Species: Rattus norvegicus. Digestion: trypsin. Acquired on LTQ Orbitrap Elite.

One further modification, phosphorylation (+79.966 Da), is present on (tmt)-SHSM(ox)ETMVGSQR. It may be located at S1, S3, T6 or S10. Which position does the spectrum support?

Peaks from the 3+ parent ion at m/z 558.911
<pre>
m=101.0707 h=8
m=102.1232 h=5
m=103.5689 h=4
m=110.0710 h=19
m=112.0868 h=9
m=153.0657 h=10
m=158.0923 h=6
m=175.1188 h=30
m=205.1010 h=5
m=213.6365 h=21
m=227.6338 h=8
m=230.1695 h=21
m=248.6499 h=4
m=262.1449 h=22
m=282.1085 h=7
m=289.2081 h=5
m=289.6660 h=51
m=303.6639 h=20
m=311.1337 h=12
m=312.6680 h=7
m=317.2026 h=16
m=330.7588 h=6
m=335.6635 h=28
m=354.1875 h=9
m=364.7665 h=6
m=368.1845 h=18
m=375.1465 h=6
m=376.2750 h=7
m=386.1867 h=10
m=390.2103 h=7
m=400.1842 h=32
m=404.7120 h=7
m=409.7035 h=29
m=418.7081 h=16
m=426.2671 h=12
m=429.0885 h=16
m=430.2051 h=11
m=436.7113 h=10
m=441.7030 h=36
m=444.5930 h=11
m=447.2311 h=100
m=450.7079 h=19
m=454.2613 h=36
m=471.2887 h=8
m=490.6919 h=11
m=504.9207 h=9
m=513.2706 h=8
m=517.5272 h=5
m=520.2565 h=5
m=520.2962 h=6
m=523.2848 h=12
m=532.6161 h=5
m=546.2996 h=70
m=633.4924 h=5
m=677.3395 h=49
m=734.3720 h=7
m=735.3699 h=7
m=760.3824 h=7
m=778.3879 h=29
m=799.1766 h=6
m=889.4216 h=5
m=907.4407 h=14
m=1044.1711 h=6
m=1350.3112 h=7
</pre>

With the modification on S3 there is a fit to b2^2 at 227.6338, b1 at 317.2026 and b2 at 454.2613; with it on S1 there is not. The modification must be on S3, not on T6, to fit b3^2 at 311.1337 and y7 at 778.3879. The signal assigned to y4 at 447.2311, y5 at 546.2996 and y6 at 677.3395 is compatible with S3 and not with S10. The position is S3, as in (tmt)-SHS(ph)M(ox)ETMVGSQR.

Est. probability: 99%
Ions assigned: y4 447.2311; y5 546.2996; y6 677.3395; b2 454.2613; b5-H3PO4^2 400.1842; y1 175.1188; y7 778.3879; b4-H3PO4^2 335.6635; b3-H3PO4^2 262.1449; intact tag 230.1695; b6-H3PO4^2 450.7079; Imm-H 110.0710; b1 317.2026; b3^2 311.1337; b3-H3PO4 523.2848; a2 426.2671; y4-NH3 430.2051; b6-H2O^2 490.6919; Imm-R-NH3 112.0868; b2^2 227.6338; Imm-Q 101.0707; y7-H2O 760.3824; y3 390.2103; y1-NH3 158.0923; y8-H2O 889.4216; a1 289.2081